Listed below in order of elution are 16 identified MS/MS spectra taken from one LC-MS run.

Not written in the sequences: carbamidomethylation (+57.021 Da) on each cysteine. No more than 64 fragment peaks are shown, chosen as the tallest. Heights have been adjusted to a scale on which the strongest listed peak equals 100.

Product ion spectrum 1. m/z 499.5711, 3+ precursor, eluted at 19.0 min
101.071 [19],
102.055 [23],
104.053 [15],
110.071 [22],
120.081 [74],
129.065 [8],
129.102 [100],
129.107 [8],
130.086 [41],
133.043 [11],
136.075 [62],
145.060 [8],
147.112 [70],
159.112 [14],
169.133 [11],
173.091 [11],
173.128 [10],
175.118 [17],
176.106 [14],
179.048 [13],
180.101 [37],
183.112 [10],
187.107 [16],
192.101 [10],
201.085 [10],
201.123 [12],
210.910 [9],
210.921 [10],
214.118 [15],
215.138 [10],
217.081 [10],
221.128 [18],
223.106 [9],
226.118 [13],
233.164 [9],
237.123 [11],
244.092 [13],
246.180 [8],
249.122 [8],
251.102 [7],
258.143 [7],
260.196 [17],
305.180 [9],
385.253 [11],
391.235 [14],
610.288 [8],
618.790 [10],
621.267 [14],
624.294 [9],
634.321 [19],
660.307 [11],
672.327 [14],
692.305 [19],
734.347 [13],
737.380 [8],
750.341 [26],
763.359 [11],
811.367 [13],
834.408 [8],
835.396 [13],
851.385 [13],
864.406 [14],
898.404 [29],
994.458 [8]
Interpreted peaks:
ion	m/z
y1+ +K	147.11
y2+ +L	260.20
y3+ +M	391.24
y5+ +NE	634.32
y6+ +E	763.36
y7+ +T	864.41
y10++ +DKE	618.79
y11++ +M[Oxidation]	692.31
y1-H2O+	129.10
y1-NH3+	130.09
y11-CH4SO++	660.31
immonium E	102.06
immonium M	104.05
Proposed sequence: LM[Oxidation]DKETENEMLK 0.99
PTMs: oxidation on M2; Theoretical neutral mass: 1495.6898 Da; Measured neutral mass: 1495.691 Da

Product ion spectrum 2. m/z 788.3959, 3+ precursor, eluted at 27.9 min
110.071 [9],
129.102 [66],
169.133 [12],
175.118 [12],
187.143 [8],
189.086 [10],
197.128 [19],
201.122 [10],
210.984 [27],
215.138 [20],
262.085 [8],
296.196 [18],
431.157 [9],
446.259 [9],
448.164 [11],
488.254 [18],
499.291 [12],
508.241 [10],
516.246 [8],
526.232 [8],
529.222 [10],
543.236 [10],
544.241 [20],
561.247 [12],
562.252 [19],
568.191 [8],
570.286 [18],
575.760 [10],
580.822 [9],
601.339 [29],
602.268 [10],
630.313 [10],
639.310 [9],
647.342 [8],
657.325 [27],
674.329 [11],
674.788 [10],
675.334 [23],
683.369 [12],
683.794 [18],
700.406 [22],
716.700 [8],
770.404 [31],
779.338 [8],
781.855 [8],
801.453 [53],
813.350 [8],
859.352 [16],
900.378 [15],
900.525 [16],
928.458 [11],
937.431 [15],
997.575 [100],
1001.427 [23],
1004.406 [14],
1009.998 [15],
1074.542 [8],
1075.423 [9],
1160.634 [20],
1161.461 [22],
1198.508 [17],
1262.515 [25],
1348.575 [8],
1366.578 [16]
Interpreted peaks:
ion	m/z
y1+ +R	175.12
y4+ +ANQ	488.25
y5+ +L	601.34
y6+ +V	700.41
y7+ +T	801.45
y8+ +V	900.53
y9+ +P	997.58
y9++	499.29
y10+ +Y	1160.63
y10++	580.82
y16++	928.46
y17++ +Y	1010.00
b4+	508.24
b9+	1075.42
b10++ +K	602.27
b11+ +Y	1366.58
b11++	683.79
b13++ +PV	781.86
b11-H2O+	1348.58
b11-H2O++	674.79
a2+	189.09
internal PV-CO	169.13
internal PV	197.13
internal VT	201.12
immonium H	110.07
Proposed sequence: SEKYDEAHDKYPVTVLANQR 0.99
PTMs: none; Theoretical neutral mass: 2362.1553 Da; Measured neutral mass: 2362.166 Da

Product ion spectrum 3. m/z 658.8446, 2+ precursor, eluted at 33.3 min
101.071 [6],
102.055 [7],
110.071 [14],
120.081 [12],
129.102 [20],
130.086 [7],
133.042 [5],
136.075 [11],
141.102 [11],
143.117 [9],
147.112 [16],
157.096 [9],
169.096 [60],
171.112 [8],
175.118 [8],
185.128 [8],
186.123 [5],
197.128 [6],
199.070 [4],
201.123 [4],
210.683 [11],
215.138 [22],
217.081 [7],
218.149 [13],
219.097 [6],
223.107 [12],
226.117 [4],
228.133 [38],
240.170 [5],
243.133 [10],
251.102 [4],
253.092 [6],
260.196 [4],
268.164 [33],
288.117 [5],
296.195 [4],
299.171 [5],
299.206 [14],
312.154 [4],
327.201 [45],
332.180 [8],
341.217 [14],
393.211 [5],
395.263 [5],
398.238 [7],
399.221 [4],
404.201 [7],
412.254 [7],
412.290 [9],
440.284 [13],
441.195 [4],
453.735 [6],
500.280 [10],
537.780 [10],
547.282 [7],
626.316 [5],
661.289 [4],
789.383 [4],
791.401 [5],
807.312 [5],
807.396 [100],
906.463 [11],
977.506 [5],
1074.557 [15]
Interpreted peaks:
ion	m/z
y1+ +K	147.11
y5+	547.28
y7+ +PY	807.40
y7++	404.20
y8+ +V	906.46
y8++	453.74
y9+ +A	977.51
y10+ +P	1074.56
y10++	537.78
b2+ +EI	243.13
y1-H2O+	129.10
y1-NH3+	130.09
y7-H2O+	789.38
b4-H2O+	393.21
a1+	102.06
a2+	215.14
internal PAV	268.16
internal PYGQSQ	661.29
immonium Q	101.07
immonium Y	136.08
Proposed sequence: EIPAVPYGQSQK 0.99
PTMs: none; Theoretical neutral mass: 1315.6772 Da; Measured neutral mass: 1315.675 Da

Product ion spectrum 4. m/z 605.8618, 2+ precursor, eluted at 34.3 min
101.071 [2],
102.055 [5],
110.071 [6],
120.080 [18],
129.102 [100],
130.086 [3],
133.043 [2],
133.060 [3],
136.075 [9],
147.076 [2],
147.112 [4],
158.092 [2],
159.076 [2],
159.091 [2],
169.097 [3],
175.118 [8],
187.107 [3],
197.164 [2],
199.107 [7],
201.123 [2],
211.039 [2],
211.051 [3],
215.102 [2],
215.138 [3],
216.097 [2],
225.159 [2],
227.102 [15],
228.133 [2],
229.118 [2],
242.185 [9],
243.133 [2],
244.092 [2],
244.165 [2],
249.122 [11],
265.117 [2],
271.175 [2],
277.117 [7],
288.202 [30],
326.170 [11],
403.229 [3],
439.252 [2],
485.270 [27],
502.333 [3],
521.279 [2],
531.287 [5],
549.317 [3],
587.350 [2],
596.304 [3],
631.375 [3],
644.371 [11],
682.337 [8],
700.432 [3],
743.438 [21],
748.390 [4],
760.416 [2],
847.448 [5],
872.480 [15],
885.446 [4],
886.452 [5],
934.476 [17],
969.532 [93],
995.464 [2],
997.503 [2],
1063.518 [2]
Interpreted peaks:
ion	m/z
y1+ +R	175.12
y2+ +L	288.20
y3+ +D	403.23
y4+ +Q	531.29
y5+ +L	644.37
y6+ +V	743.44
y7+ +E	872.48
y8+ +P	969.53
y8++	485.27
y9++ +K	549.32
b2+ +LK	242.19
y1-NH3+	158.09
y2-NH3+	271.18
b2-NH3+	225.16
internal PE-CO	199.11
internal EV-CO	201.12
internal QD-CO	216.10
internal PE	227.10
internal EV	229.12
internal QD	244.09
internal PEV	326.17
internal PEVL	439.25
internal PEVLQD	682.34
immonium Q	101.07
immonium E	102.06
Proposed sequence: LKPEVLQDLR 0.99
PTMs: none; Theoretical neutral mass: 1209.7081 Da; Measured neutral mass: 1209.709 Da

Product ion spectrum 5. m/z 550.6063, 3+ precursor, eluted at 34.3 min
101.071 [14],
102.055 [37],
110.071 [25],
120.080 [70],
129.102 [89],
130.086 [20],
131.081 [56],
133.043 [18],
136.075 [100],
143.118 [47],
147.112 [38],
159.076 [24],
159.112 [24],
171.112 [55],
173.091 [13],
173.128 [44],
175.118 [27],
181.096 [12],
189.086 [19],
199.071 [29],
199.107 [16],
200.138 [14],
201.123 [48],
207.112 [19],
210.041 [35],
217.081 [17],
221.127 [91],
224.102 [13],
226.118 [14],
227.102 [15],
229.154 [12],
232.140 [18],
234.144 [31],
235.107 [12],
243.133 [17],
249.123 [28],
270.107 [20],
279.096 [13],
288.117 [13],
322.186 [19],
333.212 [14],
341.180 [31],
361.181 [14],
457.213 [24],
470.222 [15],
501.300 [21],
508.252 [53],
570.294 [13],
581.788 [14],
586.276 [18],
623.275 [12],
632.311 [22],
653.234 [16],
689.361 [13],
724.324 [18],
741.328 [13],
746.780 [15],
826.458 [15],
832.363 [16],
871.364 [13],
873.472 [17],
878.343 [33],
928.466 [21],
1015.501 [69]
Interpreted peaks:
ion	m/z
y1+ +K	147.11
y2+ +S	234.14
y3+ +V	333.21
y8+	928.47
y9+ +S	1015.50
y9++	508.25
y10++ +F	581.79
y11++ +T	632.31
b2+ +ES	217.08
b3+ +A	288.12
y1-H2O+	129.10
y1-NH3+	130.09
b2-H2O+	199.07
b3-H2O+	270.11
b5-H2O+	470.22
a1+	102.06
a2+	189.09
immonium H	110.07
immonium F	120.08
Proposed sequence: ESAVTFSSEEHLVSK 0.99
PTMs: none; Theoretical neutral mass: 1648.7944 Da; Measured neutral mass: 1648.797 Da

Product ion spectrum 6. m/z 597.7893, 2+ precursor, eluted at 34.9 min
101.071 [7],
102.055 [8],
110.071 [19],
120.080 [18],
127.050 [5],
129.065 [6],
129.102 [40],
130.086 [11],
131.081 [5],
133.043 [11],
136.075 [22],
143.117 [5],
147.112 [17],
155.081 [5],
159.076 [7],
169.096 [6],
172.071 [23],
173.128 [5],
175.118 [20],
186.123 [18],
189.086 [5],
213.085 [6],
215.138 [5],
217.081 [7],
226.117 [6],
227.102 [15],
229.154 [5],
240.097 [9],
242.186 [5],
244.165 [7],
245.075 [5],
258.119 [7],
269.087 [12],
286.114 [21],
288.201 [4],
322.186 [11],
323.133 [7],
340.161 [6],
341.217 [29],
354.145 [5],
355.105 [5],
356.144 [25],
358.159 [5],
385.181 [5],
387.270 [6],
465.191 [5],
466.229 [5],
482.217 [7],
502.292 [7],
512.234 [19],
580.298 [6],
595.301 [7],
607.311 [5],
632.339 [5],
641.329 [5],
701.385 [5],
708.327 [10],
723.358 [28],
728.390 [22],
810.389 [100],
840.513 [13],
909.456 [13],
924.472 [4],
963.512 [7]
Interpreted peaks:
ion	m/z
y1+ +R	175.12
y2+ +F	322.19
y3+ +C	482.22
y4+ +L	595.30
y6+ +GA	723.36
y7+ +S	810.39
y8+ +V	909.46
b2+ +GN	172.07
b3+ +N	286.11
b4+ +V	385.18
y3-NH3+	465.19
b3-NH3+	269.09
a3+	258.12
immonium F	120.08
immonium C(cam)	133.04
Proposed sequence: GNNVSGALCFR 0.99
PTMs: only the fixed ones; Theoretical neutral mass: 1193.5611 Da; Measured neutral mass: 1193.564 Da

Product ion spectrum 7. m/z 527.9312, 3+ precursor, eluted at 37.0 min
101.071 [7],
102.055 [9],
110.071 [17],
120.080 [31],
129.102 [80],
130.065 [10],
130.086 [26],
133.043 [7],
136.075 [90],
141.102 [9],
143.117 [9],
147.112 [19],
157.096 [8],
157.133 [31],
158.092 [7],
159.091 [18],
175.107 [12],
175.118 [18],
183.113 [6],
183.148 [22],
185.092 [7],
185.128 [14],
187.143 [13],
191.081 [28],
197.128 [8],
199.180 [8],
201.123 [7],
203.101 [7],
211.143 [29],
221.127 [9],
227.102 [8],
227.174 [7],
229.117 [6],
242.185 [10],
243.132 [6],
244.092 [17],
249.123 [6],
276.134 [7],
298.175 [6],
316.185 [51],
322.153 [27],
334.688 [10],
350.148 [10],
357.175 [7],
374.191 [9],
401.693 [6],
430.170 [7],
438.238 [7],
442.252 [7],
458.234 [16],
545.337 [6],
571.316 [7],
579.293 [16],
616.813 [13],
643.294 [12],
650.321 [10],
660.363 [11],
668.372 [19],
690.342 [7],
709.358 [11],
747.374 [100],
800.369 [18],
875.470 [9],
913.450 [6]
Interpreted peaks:
ion	m/z
y1+ +R	175.12
y4+ +KLE	545.34
y5+ +D	660.36
y11++	690.34
b2+ +TT	203.10
y1-NH3+	158.09
y7-H2O++	442.25
b2-H2O+	185.09
a2+	175.11
immonium Q	101.07
immonium E	102.06
immonium F	120.08
Proposed sequence: TTFTDDQIDKLER 0.90
PTMs: none; Theoretical neutral mass: 1580.7682 Da; Measured neutral mass: 1580.772 Da

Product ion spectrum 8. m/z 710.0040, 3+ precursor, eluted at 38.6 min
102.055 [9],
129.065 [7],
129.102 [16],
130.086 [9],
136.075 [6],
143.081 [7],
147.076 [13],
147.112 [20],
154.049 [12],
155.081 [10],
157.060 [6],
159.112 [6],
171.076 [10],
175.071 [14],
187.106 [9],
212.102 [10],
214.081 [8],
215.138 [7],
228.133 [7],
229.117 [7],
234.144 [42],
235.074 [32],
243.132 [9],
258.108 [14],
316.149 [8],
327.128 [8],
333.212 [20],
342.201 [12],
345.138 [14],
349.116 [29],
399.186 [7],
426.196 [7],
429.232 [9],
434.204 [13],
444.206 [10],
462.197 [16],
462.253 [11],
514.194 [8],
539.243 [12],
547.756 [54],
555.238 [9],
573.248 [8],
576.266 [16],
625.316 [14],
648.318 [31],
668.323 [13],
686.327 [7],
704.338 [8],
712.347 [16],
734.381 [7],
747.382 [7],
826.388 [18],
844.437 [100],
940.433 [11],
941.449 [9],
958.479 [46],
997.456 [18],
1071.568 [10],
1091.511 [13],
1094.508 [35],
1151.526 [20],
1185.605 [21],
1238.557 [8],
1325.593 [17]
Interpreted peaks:
ion	m/z
y1+ +K	147.11
y2+ +S	234.14
y3+ +V	333.21
y4+ +E	462.25
y5+ +Y	625.32
y6+ +S	712.35
y7+ +N	826.39
y8+ +N	940.43
y9+ +G	997.46
y10+ +P	1094.51
y10++	547.76
y11+ +G	1151.53
y11++	576.27
y12+ +S	1238.56
y13+ +S	1325.59
b2+ +SS	175.07
b7+	704.34
y1-H2O+	129.10
y1-NH3+	130.09
y10-NH3++	539.24
b2-H2O+	157.06
b3-H2O+	258.11
b4-H2O+	345.14
b5-H2O+	444.21
b6-H2O+	573.25
b7-H2O+	686.33
a2+	147.08
internal GP	155.08
internal SV-CO	159.11
internal SV	187.11
internal GPG	212.10
internal EL-CO	215.14
internal VE	229.12
internal EL	243.13
internal SVE	316.15
internal VEL	342.20
internal SVEL	429.23
immonium E	102.06
immonium Y	136.08
Proposed sequence: SSTSVELVSSGPGNNSYEVSK 0.99
PTMs: none; Theoretical neutral mass: 2126.9968 Da; Measured neutral mass: 2126.990 Da
Likely co-fragmented peptide: SM[Oxidation]NLNPVGSDLEK/2 at m/z 710.34, with b2+ 235.07, b3+ 349.12, b4+ 462.20, y6+ 648.32, y7+ 747.38, y8+ 844.44, y9+ 958.48, y10+ 1071.57, y11+ 1185.61

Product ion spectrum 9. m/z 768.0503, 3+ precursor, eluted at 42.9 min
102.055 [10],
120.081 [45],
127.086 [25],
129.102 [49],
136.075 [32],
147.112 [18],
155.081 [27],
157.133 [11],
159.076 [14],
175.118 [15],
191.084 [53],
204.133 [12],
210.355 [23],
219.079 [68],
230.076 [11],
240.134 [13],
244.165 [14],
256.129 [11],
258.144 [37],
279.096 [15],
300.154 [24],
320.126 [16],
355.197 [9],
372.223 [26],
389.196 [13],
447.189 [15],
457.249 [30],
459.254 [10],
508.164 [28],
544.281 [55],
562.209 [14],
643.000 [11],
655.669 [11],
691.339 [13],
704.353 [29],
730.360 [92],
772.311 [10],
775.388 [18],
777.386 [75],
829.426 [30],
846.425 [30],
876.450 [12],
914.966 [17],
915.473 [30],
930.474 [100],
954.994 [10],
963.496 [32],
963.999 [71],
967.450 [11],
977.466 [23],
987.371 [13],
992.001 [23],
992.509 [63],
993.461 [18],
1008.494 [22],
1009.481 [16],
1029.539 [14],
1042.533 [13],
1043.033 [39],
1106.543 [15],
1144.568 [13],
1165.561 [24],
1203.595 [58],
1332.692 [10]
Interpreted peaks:
ion	m/z
y1+ +R	175.12
y7+	777.39
y7++	389.20
y8+ +V	876.45
y10+ +TE	1106.54
y11+ +P	1203.60
y17++	914.97
y18++ +P	963.50
y19++ +G	992.00
y20++ +T	1042.53
b2+ +M[Oxidation]A	219.08
b3+ +T	320.13
y15-NH3++	829.43
b2-CH4SO+	155.08
b3-CH4SO+	256.13
a2+	191.08
internal EKP	355.20
immonium E	102.06
immonium F	120.08
y17++ iso1	915.47
y18++ iso1	964.00
Proposed sequence: M[Oxidation]ATGPPGTLEKPTEVPTAFGER 0.90
PTMs: oxidation on M1; Theoretical neutral mass: 2301.1311 Da; Measured neutral mass: 2301.129 Da
Likely co-fragmented peptide: ALDM[Oxidation]IMAASGEQVGK/2 at m/z 768.87, with y1+ 147.11, y2+ 204.13, b3+ 300.15, b4+ 447.19, y7+ 704.35, y8+ 775.39, y9+ 846.43, y10+ 977.47

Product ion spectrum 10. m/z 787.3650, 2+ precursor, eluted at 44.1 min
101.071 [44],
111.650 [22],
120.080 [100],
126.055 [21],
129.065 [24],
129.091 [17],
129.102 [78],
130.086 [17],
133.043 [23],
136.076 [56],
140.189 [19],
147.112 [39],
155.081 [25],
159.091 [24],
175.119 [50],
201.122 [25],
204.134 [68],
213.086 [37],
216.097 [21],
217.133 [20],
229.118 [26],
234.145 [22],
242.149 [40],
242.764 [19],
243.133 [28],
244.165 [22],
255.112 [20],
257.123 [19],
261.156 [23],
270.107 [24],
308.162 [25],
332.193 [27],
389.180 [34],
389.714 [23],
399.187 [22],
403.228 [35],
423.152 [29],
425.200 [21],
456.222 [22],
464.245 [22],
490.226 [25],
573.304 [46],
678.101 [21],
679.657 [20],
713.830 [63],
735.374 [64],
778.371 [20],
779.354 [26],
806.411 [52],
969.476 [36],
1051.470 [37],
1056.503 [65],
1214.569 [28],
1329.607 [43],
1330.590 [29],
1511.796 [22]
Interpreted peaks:
ion	m/z
y1+ +K	147.11
y2+ +G	204.13
y3+ +Q	332.19
y4+ +A	403.23
y7+ +GQF	735.37
y8+ +A	806.41
y9+ +Y	969.48
y10+ +S	1056.50
y12+ +GT	1214.57
y13+ +D	1329.61
y14++ +P	713.83
y1-H2O+	129.10
y1-NH3+	130.09
a2+	217.13
internal AG	129.07
internal PD	213.09
internal AGQ	257.12
internal PDG	270.11
immonium Q	101.07
immonium F	120.08
immonium Y	136.08
Proposed sequence: FPDGTSYAGQFAQGK 0.99
PTMs: none; Theoretical neutral mass: 1572.7209 Da; Measured neutral mass: 1572.715 Da

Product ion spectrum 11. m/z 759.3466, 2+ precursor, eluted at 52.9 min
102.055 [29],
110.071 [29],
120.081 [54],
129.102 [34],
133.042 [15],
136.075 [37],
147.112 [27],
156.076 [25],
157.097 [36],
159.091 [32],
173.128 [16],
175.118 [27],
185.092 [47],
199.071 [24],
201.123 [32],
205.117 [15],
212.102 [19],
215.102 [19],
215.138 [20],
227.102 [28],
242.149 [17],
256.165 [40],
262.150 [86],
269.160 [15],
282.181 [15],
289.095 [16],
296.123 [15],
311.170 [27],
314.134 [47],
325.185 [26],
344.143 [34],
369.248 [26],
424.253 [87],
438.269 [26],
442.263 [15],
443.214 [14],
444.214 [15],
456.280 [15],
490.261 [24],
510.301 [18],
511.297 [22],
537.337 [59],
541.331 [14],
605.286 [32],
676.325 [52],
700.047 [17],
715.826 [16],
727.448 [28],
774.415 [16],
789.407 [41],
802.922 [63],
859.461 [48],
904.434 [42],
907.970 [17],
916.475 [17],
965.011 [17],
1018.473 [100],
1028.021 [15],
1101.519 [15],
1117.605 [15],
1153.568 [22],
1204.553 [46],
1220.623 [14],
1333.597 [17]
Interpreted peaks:
ion	m/z
y1+ +R	175.12
y2+ +S	262.15
y4+ +ID	490.26
y5+ +D	605.29
y6+ +A	676.33
y7+ +L	789.41
y8+ +D	904.43
y9+ +N	1018.47
y10+ +W	1204.55
y11+ +E	1333.60
y12++ +P	715.83
b2+ +SP	185.09
b3+ +E	314.13
b3-H2O+	296.12
a2+	157.10
internal DID	344.14
immonium E	102.06
immonium W	159.09
Proposed sequence: SPEWNDLADIDSR 0.99
PTMs: none; Theoretical neutral mass: 1516.6794 Da; Measured neutral mass: 1516.679 Da

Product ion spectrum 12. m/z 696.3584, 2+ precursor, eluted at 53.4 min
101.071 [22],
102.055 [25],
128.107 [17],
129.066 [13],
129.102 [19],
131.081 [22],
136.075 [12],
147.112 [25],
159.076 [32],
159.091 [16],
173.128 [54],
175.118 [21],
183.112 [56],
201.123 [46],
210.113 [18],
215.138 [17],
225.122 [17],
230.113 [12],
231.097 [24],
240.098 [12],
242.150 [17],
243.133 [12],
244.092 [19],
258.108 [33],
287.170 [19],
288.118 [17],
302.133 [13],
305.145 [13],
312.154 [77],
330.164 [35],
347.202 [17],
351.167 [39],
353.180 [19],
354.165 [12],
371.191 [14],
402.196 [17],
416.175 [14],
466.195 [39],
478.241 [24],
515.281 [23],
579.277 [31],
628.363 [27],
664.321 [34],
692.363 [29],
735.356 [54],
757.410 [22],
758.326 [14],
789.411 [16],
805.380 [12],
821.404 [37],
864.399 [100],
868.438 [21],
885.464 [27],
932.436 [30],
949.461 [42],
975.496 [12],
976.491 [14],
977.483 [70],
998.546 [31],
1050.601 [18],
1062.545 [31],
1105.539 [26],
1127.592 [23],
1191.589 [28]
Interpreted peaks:
ion	m/z
y1+ +K	147.11
y3+ +GM[Oxidation]	351.17
y4+ +D	466.20
y5+ +I	579.28
y6+ +I	692.36
y7+ +E	821.40
y8+ +Q	949.46
y9+ +L	1062.55
y10+ +E	1191.59
b2+ +VT	201.12
b3+ +E	330.16
y1-H2O+	129.10
y3-CH4SO+	287.17
y5-CH4SO+	515.28
y6-CH4SO+	628.36
y7-CH4SO+	757.41
y7-H2O++	402.20
y8-CH4SO+	885.46
y8-NH3+	932.44
y9-CH4SO+	998.55
y10-CH4SO+	1127.59
b2-H2O+	183.11
b3-H2O+	312.15
a2+	173.13
internal ELQ-H2O	353.18
internal ELQ	371.19
immonium Q	101.07
immonium E	102.06
Proposed sequence: VTELQEIIDGM[Oxidation]K 0.99
PTMs: oxidation on M11; Theoretical neutral mass: 1390.7014 Da; Measured neutral mass: 1390.702 Da
Likely co-fragmented peptide: SAEQLEAWMATR/2 at m/z 696.83, with b2+ 159.08, y1+ 175.12, b3+ 288.12, y3+ 347.20, b4+ 416.18, y4+ 478.24, y5+ 664.32, y6+ 735.36, y7+ 864.40, y8+ 977.48, y9+ 1105.54

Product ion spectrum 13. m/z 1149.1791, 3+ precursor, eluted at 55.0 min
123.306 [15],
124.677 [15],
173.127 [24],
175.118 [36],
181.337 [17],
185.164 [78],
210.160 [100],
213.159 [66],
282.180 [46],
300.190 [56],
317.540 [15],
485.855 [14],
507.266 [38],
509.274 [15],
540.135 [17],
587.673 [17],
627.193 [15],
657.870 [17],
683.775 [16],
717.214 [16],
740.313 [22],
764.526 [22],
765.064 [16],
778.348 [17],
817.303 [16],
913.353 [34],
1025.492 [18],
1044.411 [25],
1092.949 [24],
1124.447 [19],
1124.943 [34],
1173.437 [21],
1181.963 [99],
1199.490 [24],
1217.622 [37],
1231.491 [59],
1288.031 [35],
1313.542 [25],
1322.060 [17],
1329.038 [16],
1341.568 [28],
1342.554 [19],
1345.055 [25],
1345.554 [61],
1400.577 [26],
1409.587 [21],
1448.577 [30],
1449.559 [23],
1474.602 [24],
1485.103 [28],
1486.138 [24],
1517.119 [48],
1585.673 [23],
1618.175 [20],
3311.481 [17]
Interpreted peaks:
ion	m/z
y1+ +R	175.12
y4+ +NAF	507.27
y12+	1341.57
y20++	1124.45
y21++ +D	1181.96
y22++ +V	1231.49
y23++ +L	1288.03
y24++ +N	1345.06
y27++ +SEQ	1517.12
b2+ +LV	213.16
b3+ +S	300.19
y21-NH3++	1173.44
y22-CH4SO++	1199.49
y25-NH3++	1400.58
b3-H2O+	282.18
a2+	185.16
y20++ iso1	1124.94
y24++ iso1	1345.55
Proposed sequence: LVSLSEQNLVDCSTSYGNHGCQGGLM[Oxidation]DNAFR 0.90
PTMs: oxidation on M26; Theoretical neutral mass: 3444.5133 Da; Measured neutral mass: 3444.515 Da

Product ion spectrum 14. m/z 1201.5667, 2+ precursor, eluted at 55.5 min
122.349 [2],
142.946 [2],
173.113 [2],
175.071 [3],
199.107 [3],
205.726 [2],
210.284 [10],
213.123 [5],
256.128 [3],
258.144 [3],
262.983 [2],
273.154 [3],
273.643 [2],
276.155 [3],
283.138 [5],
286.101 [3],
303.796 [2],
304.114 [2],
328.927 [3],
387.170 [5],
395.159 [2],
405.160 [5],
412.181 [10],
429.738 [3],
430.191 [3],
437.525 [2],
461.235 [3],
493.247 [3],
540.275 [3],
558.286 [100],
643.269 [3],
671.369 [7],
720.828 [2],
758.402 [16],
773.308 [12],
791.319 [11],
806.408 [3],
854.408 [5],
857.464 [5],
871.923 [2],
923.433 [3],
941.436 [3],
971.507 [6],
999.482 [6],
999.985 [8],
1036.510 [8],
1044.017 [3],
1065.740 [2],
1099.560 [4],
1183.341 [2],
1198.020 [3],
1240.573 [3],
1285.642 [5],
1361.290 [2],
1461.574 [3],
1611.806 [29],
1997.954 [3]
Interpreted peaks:
ion	m/z
y2+ +EK	276.16
y4+ +GQ	461.24
y5+ +P	558.29
y6+ +I	671.37
y7+ +S	758.40
y8+ +V	857.46
y9+ +N	971.51
y10+ +Q	1099.56
y11+ +W	1285.64
y14+ +PTQ	1611.81
y14++	806.41
y15++ +M	871.92
y18+ +PTG	1997.95
y18++	999.48
b2+ +SS	175.07
b3+ +E	304.11
b4+ +T	405.16
b8+	791.32
y2-H2O+	258.14
y5-H2O+	540.28
b3-H2O+	286.10
b8-H2O+	773.31
internal TP	199.11
internal PTG	256.13
internal PGQ	283.14
internal PTGM	387.17
internal PGQE	412.18
y18++ iso1	999.99
Proposed sequence: SSETPTGMPTQWQNVSIPGQEK 0.99
PTMs: none; Theoretical neutral mass: 2401.1220 Da; Measured neutral mass: 2401.119 Da

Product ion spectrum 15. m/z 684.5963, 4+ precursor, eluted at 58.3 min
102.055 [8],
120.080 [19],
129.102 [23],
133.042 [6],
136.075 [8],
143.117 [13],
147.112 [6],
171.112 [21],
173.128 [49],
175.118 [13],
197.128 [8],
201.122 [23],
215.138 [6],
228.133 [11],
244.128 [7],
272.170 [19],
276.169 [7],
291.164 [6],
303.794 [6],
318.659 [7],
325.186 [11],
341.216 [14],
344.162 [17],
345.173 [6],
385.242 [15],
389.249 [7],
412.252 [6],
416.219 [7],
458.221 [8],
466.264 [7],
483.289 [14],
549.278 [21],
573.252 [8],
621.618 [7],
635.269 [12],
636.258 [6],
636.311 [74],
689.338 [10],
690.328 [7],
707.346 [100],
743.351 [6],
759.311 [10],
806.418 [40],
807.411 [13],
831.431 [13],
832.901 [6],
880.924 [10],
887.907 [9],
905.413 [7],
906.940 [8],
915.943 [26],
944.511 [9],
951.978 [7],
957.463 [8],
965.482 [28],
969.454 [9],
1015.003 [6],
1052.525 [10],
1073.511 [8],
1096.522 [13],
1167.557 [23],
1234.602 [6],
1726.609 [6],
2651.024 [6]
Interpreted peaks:
ion	m/z
y1+ +R	175.12
y3+ +TL	389.25
y4+ +C	549.28
y5+ +S	636.31
y5++	318.66
y6+ +A	707.35
y7+ +V	806.42
y11+	1234.60
y19++	1052.53
b2+ +FK	276.17
b7+	831.43
b7++	416.22
b8+ +L	944.51
b16++	915.94
b17++ +V	965.48
b18++ +V	1015.00
y6-H2O+	689.34
y6-NH3+	690.33
y6-H2O++	345.17
y16-NH3++	887.91
b16-H2O++	906.94
internal AV-CO	143.12
internal AV	171.11
internal TL-H2O	197.13
internal TL	215.14
internal LN	228.13
internal DK	244.13
internal AVVA	341.22
internal KEEA	458.22
immonium E	102.06
immonium F	120.08
immonium C(cam)	133.04
Proposed sequence: FKELNQALQDADKEEAVVASCTLR 0.98
PTMs: only the fixed ones; Theoretical neutral mass: 2734.3596 Da; Measured neutral mass: 2734.356 Da

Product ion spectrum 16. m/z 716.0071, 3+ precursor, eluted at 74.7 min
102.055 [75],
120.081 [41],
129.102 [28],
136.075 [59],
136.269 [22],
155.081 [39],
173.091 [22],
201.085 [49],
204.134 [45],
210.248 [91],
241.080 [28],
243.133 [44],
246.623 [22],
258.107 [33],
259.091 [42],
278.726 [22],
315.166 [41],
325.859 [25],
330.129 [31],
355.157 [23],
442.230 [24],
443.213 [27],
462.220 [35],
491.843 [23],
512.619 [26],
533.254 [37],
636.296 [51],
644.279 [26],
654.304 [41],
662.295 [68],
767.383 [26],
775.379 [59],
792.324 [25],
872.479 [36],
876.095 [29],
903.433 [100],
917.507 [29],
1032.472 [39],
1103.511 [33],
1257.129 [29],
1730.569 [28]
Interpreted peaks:
ion	m/z
y2+ +GK	204.13
y4+ +EE	462.22
y5+ +A	533.25
y6+ +E	662.30
y7+ +L	775.38
y9+ +GA	903.43
y10+ +E	1032.47
y11+ +A	1103.51
b2+ +EE	259.09
y1-H2O+	129.10
y3-H2O+	315.17
y6-H2O+	644.28
y9-H2O++	443.21
b2-H2O+	241.08
b6-H2O+	654.30
b7-H2O+	767.38
a1+	102.06
internal TA-H2O	155.08
internal TA	173.09
internal EA	201.09
internal EL	243.13
internal AEG	258.11
internal EEA	330.13
Proposed sequence: EELQTALEEAEGALEAEEGK 0.90
PTMs: none; Theoretical neutral mass: 2144.9961 Da; Measured neutral mass: 2144.999 Da

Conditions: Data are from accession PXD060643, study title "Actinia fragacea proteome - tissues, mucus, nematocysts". The analysed material came from Actinia fragacea. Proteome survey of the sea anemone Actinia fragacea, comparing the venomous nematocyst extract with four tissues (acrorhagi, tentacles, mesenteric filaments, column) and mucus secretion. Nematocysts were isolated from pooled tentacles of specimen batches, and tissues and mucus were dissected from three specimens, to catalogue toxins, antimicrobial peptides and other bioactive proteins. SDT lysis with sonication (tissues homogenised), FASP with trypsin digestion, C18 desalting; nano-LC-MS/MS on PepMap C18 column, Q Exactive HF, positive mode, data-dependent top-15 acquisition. Recorded for this sample: extract: SDT buffer protein extract, trypsin digest. Protease: trypsin. For these measurements the instrument was Q Exactive HF.